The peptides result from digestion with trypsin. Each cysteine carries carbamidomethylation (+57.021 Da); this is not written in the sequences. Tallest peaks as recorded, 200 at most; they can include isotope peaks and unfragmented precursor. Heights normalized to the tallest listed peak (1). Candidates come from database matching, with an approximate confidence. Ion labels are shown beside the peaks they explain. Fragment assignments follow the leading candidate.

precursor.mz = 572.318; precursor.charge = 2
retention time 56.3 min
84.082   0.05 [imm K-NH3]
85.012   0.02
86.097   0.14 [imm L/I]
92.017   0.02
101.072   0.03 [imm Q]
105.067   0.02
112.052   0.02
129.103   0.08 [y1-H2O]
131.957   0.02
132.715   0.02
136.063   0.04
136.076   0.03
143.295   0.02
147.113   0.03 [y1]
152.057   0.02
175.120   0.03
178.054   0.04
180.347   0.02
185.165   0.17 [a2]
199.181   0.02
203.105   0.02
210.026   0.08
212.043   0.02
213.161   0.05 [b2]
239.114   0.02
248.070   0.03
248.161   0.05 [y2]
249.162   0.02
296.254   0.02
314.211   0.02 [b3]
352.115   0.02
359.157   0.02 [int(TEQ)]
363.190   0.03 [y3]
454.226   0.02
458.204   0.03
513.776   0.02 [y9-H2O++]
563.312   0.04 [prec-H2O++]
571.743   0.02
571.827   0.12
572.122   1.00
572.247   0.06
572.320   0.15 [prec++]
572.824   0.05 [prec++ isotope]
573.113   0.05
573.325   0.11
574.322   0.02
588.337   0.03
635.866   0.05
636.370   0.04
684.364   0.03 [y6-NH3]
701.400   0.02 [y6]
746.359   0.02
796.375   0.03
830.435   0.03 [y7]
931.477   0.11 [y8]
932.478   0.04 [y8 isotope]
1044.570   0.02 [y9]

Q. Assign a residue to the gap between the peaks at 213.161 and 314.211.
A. A residue mass of 101.048, that of threonine (T), matches the observed gap of 101.050.

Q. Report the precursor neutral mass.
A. The m/z less the proton mass (1.00728), all multiplied by 2, is 1142.621 Da.

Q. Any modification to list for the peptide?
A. No modification to report.

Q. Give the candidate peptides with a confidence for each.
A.
#1 VLTEQPIDTK - firm

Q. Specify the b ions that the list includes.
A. b2 and b3.